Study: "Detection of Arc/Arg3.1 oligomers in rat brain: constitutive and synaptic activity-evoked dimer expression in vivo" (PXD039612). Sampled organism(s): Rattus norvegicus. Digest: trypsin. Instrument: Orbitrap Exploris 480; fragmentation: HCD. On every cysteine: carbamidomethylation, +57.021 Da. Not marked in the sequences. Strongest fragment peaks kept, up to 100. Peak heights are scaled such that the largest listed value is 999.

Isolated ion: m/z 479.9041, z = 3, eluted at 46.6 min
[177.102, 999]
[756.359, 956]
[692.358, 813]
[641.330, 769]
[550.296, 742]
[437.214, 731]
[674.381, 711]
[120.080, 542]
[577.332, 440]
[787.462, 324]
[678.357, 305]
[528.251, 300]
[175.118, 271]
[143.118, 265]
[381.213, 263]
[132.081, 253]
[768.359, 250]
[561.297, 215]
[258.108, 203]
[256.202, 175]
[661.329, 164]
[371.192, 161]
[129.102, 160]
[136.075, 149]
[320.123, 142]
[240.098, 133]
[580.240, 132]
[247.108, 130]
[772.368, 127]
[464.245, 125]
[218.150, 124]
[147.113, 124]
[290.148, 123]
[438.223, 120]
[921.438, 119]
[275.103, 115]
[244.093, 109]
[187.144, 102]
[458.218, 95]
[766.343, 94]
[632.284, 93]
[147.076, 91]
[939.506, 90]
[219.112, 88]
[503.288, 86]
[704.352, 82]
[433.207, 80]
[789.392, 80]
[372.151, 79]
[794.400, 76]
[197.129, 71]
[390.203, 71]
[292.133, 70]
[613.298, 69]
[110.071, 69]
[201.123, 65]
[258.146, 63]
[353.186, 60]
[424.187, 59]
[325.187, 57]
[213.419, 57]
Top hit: SSTIQDQQLFDR
Certainty: 99%
Not ruled out: none
PTMs: none | Calculated mass: 1436.6896 Da | Precursor error: +0.6 ppm | Share of listed intensity explained: 28% | Cleavages seen: 7 of 11 | Protein: Actin-binding protein WASF1 (Wasf1, Q5BJU7) | Position in protein: 103-114 | Organism: Rattus norvegicus | Order not fixed by the main ion series: S1-Q5
Peak annotations: 550.296 = y4, 437.214 = y3, 120.080 = imm(F), 678.357 = y5, 175.118 = y1, 258.108 = b3-18, 661.329 = y5-17, 371.192 = b4-18, 290.148 = y2, 921.438 = y7, 632.284 = b6, 147.076 = a2, 219.112 = y3(2+), 789.392 = y6-17, 372.151 = internal-QDQ